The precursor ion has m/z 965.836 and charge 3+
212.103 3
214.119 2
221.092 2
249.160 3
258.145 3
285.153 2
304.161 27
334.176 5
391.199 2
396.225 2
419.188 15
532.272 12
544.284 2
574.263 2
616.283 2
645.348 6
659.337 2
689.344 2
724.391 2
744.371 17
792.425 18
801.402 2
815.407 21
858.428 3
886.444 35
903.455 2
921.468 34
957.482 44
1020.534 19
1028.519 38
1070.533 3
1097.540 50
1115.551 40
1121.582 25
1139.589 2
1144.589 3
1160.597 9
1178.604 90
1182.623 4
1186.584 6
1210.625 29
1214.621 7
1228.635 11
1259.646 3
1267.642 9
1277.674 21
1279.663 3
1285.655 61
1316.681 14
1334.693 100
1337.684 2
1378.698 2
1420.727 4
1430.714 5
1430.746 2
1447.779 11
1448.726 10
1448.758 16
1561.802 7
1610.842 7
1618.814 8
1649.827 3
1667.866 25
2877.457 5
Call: KAMGDAAVAAAASIGYIGVGTVEFLLDER
ID confidence: very high, 99%
Modified residues: none
Molecular formula: C128H207N33O41S
Explained intensity: 92%
Bonds covered: 20 of 28
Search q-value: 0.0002
Observed mass: 2894.486 Da
Stretches of unproven order: K1-A6, A7-V8, F24-L25, E28-R29
Peak annotations:
212.103 3 ?
214.119 2 int AAA
221.092 2 int GY
249.160 3 ?
258.145 3 int SIG
285.153 2 int AAAA
304.161 27 y2
334.176 5 int IGY
391.199 2 int GYIG
396.225 2 ?
419.188 15 y3
532.272 12 y4
544.284 2 ?
574.263 2 b6
616.283 2 ?
645.348 6 ?
659.337 2 y12-NH3²⁺
689.344 2 ?
724.391 2 y13²⁺
744.371 17 b8
792.425 18 y6
801.402 2 b18-NH3²⁺
815.407 21 b9
858.428 3 ?
886.444 35 b10
903.455 2 y7-H2O
921.468 34 y7
957.482 44 b11
1020.534 19 y8
1028.519 38 b12
1070.533 3 ?
1097.540 50 b13-H2O
1115.551 40 b13
1121.582 25 y9
1139.589 2 ?
1144.589 3 ?
1160.597 9 y10-H2O
1178.604 90 y10
1182.623 4 b25²⁺
1186.584 6 ?
1210.625 29 b14-H2O
1214.621 7 ?
1228.635 11 b14
1259.646 3 ?
1267.642 9 b15-H2O
1277.674 21 y11
1279.663 3 ?
1285.655 61 b15
1316.681 14 y12-H2O
1334.693 100 y12
1337.684 2 ?
1378.698 2 ?
1420.727 4 a16
1430.714 5 b16-H2O
1430.746 2 y13-NH3
1447.779 11 y13
1448.726 10 b16
1448.758 16 ?
1561.802 7 b17
1610.842 7 y14
1618.814 8 b18
1649.827 3 ?
1667.866 25 y15
2877.457 5 ?

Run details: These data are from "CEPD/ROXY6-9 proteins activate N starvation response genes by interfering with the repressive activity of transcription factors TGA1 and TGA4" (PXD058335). In terms of species, the sample is from Arabidopsis thaliana. Sample conditions: strain: Col-0; material: root; treatment: biotin 150 µM, 1 h; extract: streptavidin pull-down of biotinylated proteins. The digesting enzyme was trypsin. Instrument used: Q Exactive HF. Fragment m/z values are singly charged equivalents where a charge could be assigned, and as recorded otherwise.